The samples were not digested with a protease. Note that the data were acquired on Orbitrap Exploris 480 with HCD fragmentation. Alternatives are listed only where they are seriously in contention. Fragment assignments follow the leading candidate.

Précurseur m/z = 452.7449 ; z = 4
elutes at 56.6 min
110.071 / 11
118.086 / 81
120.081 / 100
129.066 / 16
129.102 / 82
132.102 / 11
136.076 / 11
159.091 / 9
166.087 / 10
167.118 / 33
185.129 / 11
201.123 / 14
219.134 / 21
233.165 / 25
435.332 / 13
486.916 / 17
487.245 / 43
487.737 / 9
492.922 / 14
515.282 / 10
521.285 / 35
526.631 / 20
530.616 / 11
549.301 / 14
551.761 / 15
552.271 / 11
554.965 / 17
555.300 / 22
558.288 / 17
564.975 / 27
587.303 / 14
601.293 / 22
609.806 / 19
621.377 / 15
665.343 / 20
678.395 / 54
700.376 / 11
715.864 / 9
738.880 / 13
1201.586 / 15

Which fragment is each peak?
118.09 = y1+, 219.13 = y2+, 129.07 = b2+, 700.38 = b6+, 487.25 = b9++, 551.76 = b10++, 1201.59 = b11+, 601.29 = b11++, 665.34 = b12++, 738.88 = b13++, 492.92 = b13+++, 530.62 = b14+++, 201.12 = y2-H2O+, 120.08 = Imm-F, 159.09 = Imm-W

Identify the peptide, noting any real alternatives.
AGEKKWGTDEVKFLTV [0.99]